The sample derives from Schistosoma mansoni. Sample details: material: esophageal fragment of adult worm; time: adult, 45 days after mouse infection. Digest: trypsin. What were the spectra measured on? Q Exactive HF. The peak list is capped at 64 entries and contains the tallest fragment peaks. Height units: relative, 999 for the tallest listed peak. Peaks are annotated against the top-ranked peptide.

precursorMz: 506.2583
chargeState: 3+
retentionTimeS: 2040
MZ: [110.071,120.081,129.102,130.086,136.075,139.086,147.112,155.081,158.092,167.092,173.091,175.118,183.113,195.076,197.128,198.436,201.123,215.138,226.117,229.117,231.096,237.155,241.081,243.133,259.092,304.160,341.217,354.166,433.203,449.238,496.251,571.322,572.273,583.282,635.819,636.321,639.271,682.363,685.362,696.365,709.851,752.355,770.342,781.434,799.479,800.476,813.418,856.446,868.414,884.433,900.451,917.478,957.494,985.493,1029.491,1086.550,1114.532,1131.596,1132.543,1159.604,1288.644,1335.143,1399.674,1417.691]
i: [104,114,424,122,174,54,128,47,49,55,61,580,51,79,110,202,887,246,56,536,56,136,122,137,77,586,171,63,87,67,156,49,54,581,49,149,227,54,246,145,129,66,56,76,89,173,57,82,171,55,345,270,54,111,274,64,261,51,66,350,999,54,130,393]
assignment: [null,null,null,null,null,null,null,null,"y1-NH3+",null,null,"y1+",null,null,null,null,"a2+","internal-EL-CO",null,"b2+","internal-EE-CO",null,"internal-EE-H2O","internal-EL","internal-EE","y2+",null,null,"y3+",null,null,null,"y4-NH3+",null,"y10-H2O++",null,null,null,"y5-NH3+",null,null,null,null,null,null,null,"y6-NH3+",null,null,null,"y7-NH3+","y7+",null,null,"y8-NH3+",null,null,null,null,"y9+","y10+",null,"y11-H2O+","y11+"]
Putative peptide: VEELESQLREER
Posterior probability: 0.99
Alternatives: none in contention
Monoisotopic mass: 1515.7529 Da
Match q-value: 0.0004
Protein: Leucine-rich repeat flightless-interacting protein 2 (A0A5K4F4D7)
Species: Schistosoma mansoni
Observed mass: 1515.753 Da
Order not shown by the fragments: L4-E5, S6-R9